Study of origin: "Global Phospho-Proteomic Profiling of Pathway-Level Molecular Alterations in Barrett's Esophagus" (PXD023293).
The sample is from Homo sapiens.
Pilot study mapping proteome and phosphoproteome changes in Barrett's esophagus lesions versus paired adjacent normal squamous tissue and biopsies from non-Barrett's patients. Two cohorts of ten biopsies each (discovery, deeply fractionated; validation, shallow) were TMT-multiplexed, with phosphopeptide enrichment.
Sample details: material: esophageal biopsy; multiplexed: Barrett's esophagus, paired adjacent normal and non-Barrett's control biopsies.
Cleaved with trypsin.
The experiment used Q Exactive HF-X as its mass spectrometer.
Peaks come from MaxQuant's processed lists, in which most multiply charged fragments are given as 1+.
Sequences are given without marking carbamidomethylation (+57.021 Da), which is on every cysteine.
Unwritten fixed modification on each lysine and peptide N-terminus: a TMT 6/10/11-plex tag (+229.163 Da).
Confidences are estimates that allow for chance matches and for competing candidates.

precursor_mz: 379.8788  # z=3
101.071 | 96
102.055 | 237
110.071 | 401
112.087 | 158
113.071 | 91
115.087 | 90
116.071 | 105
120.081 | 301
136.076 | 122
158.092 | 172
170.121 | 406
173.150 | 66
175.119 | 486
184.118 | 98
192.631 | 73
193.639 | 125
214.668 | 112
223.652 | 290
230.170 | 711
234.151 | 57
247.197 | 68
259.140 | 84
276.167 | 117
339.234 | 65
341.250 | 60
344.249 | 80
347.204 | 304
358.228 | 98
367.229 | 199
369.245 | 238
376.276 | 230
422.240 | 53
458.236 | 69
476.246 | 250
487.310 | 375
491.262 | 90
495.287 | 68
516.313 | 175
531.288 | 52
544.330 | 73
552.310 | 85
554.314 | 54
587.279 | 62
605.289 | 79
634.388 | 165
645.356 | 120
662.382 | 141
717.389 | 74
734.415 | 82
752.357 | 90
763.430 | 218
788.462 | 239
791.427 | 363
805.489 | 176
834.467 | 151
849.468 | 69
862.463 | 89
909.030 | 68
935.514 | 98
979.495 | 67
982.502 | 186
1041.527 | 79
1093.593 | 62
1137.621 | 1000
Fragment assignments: imm. E = 102.055 | imm. R-NH3 = 112.087 | imm. F = 120.081 | y1-NH3 = 158.092 | y1 = 175.119 | b1 2+ = 193.639 | whole tag = 230.170 | y2-NH3 = 259.140 | y2 = 276.167 | y3 = 347.204 | y4-H2O = 458.236 | y4 = 476.246 | b2-NH3 = 516.313 | y5-H2O = 587.279 | y5 = 605.289 | a3 = 634.388 | b3-NH3 = 645.356 | b3 = 662.382 | y6 = 752.357 | a4 = 763.430 | b4 = 791.427 | a5 = 834.467 | b5 = 862.463 | precursor = 1137.621
Top hit: RFEEATR (99%)
Modified residues: only the fixed ones
Chemical formula: C46[13C]4H81N14[15N]O15
Precursor error: +0.4 ppm
Protein: Unconventional myosin-If (MYO1F, O00160)
Taxon: Homo sapiens
Observed mass: 1136.615 Da